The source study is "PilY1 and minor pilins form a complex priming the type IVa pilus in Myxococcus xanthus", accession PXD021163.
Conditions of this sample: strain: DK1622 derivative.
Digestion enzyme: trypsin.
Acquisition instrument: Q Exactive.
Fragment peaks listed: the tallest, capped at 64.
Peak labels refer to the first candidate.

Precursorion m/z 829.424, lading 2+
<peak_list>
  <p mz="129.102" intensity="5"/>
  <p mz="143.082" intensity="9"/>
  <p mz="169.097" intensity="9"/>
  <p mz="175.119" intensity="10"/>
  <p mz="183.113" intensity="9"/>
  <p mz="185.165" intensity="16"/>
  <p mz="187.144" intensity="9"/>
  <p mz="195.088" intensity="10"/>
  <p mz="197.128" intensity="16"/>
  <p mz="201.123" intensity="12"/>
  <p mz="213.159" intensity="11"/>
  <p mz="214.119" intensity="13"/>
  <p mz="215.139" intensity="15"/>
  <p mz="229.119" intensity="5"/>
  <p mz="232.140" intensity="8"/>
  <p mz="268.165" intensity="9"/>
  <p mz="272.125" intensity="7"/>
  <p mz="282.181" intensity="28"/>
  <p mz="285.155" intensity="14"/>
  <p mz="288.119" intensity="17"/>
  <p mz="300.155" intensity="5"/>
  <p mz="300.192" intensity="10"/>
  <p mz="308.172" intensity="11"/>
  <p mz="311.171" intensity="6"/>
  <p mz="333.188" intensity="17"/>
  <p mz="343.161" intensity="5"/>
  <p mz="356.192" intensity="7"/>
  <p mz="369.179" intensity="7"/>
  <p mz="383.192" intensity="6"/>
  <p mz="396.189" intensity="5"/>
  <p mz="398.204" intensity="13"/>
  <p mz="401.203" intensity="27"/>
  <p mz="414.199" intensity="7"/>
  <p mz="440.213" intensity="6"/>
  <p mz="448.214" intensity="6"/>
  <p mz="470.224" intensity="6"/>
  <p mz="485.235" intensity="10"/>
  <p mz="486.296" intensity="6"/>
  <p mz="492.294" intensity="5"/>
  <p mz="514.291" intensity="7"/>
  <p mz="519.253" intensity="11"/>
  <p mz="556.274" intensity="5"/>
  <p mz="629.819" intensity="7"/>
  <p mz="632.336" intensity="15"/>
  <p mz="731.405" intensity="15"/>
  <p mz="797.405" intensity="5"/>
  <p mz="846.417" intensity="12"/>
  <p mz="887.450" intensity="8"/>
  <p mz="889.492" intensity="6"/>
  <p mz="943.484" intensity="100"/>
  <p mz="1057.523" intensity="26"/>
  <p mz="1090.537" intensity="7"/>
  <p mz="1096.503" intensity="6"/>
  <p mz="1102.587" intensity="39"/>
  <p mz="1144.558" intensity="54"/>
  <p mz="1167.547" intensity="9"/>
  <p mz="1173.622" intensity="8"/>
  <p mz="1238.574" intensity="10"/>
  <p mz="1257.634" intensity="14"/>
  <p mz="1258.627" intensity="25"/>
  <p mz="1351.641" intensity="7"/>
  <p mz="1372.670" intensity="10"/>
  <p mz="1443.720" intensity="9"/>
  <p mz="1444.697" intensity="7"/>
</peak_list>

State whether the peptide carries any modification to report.
No modification to report.

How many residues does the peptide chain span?
It has 16 residues.

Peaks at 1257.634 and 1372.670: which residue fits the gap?
Between the peaks lies a gap of 115.036, matching aspartate (D), for which the residue mass is 115.027.

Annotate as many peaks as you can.
175.119 y(1) +R, 333.188 y(3) +SA, 448.214 y(4) +D, 519.253 y(5) +A, 632.336 y(6) +L, 731.405 y(7) +V, 943.484 y(9) +PD, 1057.523 y(10) +N, 1144.558 y(11) +S, 1257.634 y(12) +L, 1372.670 y(13) +D, 1443.720 y(14) +A, 215.139 b(2) +LT, 401.203 b(4) +AD, 514.291 b(5) +L, 197.128 b(2)-H2O, 268.165 b(3)-H2O, 383.192 b(4)-H2O, 187.144 a(2), 486.296 a(5), 183.113 int(LS-H2O), 185.165 int(VL-CO), 201.123 int(LS), 213.159 int(VL), 229.119 int(DL), 288.119 int(TAD), 300.155 int(ADL)

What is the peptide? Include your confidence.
{"LTADLSNPDVLADSAR": "99%"}
Another precursor seems to contribute: HGLLAAYSPAFSPDGR, charge 2, m/z 829.92; its peaks: 195.088 b(2), 232.140 y(2), 308.172 b(3), 492.294 b(5), 1096.503 y(10), 1167.547 y(11), 1238.574 y(12)